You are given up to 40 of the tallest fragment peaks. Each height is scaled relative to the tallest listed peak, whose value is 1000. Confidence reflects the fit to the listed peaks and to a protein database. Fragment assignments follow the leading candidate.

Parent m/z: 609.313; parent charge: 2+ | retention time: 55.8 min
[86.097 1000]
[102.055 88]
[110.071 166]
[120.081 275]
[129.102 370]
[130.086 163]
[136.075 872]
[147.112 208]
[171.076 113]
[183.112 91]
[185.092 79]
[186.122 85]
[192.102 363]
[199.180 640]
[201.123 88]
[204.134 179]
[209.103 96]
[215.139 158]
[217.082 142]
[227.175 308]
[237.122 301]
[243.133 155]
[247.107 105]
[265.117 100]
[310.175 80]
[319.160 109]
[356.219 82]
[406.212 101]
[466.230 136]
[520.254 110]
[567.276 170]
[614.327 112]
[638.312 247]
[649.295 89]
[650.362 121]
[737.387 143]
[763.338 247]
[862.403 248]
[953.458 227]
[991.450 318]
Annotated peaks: [(86.10, "L/I immonium"), (199.18, "a2"), (129.10, "y1-18"), (991.45, "y8"), (227.18, "b2"), (862.40, "y7"), (763.34, "y6"), (147.11, "y1"), (130.09, "y1-17"), (215.14, "internal LE-28"), (243.13, "internal LE"), (520.25, "y4"), (406.21, "y3"), (649.30, "y5"), (102.06, "E immonium"), (356.22, "b3")]
Peptide call: LLEVNENC[+57.0215]VK, high
Mods: carbamidomethylation on C8; Calculated monoisotopic mass: 1216.6122 Da; Explained intensity: 49%; Bonds covered: 7 of 9
Looks chimeric with: YTSEVATFDGK (2+), giving y2 204.13, b2 265.12, y3 319.16, y4 466.23, y5 567.28, y6 638.31, y9 953.46

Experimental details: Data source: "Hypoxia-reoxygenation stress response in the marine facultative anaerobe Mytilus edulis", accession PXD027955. Sample origin: Mytilus edulis. Digestive gland mitochondria; Pro-Q Diamond phosphoprotein enrichment; short SDS-PAGE, in-gel reduction, alkylation, trypsin digestion, StageTip cleanup; nano-LC reversed phase ESI-MS/MS on Q Exactive Plus, label-free. The sample: material: digestive gland mitochondria; extract: phosphoprotein enrichment; treatment: hypoxia-reoxygenation (10 min anoxia, 15 min reoxygenation). The proteins were cleaved with trypsin.